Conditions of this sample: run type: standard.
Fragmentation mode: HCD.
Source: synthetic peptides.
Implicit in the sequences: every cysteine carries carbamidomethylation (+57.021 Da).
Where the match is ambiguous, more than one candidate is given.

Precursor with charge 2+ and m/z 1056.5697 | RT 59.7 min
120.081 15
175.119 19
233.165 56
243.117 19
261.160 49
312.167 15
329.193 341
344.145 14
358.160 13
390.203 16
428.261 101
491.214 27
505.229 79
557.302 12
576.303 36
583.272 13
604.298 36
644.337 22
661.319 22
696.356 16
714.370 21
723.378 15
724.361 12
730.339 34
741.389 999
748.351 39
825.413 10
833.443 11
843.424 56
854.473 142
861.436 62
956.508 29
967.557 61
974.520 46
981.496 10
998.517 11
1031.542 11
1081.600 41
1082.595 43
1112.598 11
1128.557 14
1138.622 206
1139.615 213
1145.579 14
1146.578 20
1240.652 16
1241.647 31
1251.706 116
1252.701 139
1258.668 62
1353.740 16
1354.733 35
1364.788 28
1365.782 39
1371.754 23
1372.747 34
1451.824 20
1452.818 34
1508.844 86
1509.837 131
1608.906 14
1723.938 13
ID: FIEDVGSLLGNLIPSEVPGR
Certainty: 99%
Chemical formula: C95H154N24O30; Matched intensity: 95%; Bond coverage: 17 of 19; Observed mass: 2111.125 Da; Order not fixed by the main ion series: F1-I2, P18-G19
Explained peaks:
175.119: y1
329.193: y3
428.261: y4
557.302: y5
644.337: y6
741.389: y7
854.473: y8
967.557: y9
1081.600: y10
1138.622: y11
1251.706: y12
1364.788: y13
1451.824: y14
1508.844: y15
261.160: b2
390.203: b3
505.229: b4
604.298: b5
661.319: b6
748.351: b7
861.436: b8
974.520: b9
1031.542: b10
1145.579: b11
1258.668: b12
1371.754: b13
312.167: y3-NH3
723.378: y7-H2O
724.361: y7-NH3
730.339: b7-H2O
843.424: b8-H2O
956.508: b9-H2O
1128.557: b11-NH3
1240.652: b12-H2O
1241.647: b12-NH3
1353.740: b13-H2O
1354.733: b13-NH3
233.165: a2
576.303: a5
833.443: a8
344.145: internal EDV
358.160: internal IED
120.081: Imm-F
1082.595: y10 isotope
1139.615: y11 isotope
1252.701: y12 isotope
1365.782: y13 isotope
1372.747: b13 isotope
1452.818: y14 isotope
1509.837: y15 isotope